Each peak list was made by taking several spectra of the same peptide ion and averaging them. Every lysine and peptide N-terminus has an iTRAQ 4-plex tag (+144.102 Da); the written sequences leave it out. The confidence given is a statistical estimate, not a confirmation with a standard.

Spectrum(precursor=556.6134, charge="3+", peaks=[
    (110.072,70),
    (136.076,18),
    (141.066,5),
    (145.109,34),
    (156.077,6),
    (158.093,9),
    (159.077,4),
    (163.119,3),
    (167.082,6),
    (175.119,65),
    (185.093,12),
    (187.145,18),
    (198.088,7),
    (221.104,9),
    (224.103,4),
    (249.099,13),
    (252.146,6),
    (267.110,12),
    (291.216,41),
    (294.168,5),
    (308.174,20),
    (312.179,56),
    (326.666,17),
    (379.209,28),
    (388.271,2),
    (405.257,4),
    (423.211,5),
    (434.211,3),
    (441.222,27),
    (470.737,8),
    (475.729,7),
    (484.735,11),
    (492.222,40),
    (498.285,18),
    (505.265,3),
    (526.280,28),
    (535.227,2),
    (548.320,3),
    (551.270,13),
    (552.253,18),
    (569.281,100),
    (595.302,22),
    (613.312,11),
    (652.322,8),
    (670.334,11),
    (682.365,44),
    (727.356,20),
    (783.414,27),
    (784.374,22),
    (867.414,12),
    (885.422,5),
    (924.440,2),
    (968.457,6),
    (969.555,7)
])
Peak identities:
175.12	y1
312.18	y2
441.22	y3
569.28	y4
682.37	y5
783.41	y6
308.17	b1
379.21	b2
526.28	b3
613.31	b4
670.33	b5
727.36	b6
784.37	b7
885.42	b8
158.09	y1-NH3
294.17	y2-H2O
423.21	y3-H2O
551.27	y4-H2O
552.25	y4-NH3
595.30	b4-H2O
652.32	b5-H2O
867.41	b8-H2O
968.46	b9-H2O
498.29	a3
141.07	int. GT-H2O
159.08	int. GT
249.10	int. EH-H2O
267.11	int. EH
110.07	immonium H
136.08	immonium Y
145.11	cleaved tag
Shortlist:
  YAFSGGGTTIQEHR: 0.99
Mods: only the fixed ones
Molecular formula: C70[13C]3H110N21[15N]O23
Intensity explained: 77%

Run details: The sample was obtained from Plasmodium falciparum. Fragmentation: HCD.